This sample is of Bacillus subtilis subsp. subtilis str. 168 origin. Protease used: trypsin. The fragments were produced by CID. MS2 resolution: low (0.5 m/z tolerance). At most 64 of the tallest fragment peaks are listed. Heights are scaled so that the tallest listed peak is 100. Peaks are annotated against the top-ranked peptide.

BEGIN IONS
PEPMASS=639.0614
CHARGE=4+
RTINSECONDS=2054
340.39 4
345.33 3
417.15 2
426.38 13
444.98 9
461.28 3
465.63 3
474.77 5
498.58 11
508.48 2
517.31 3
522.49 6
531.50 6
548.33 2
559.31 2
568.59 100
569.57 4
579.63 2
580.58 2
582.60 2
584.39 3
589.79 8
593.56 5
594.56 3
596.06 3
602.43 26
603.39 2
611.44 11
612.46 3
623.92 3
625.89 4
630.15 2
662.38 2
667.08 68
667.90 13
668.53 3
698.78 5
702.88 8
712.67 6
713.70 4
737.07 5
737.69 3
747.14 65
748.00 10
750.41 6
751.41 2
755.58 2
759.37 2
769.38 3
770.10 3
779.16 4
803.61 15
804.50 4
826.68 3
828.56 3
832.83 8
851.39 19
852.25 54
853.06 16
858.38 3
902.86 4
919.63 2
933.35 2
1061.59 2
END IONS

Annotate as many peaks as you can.
y3 +GIR	345.33
y5 +VD	559.31
y12++	667.08
y12+++	444.98
y13++ +C[Carbamidomethyl]	747.14
y13+++	498.58
y14++ +L	803.61
y15++ +P	852.25
y15+++	568.59
b4	461.28
b5 +S	548.33
b7 +SD	750.41
b8 +T	851.39
b8++	426.38
b10 +PL	1061.59
b11++ +C[Carbamidomethyl]	611.44
b11-H2O++ or y16+++	602.43
b7 M+1	751.41

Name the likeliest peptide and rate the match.
KNFASSDTPLC[Carbamidomethyl]PLC[Carbamidomethyl]GSKMVDGIR [99%]

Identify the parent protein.
Uncharacterized protein YdjO (ydjO, O34759), residues 33 to 55.

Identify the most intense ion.
The identity of the m/z 568.59 peak is y15+++: the last 15 residues (PLCPLCGSKMVDGIR), charge 3+.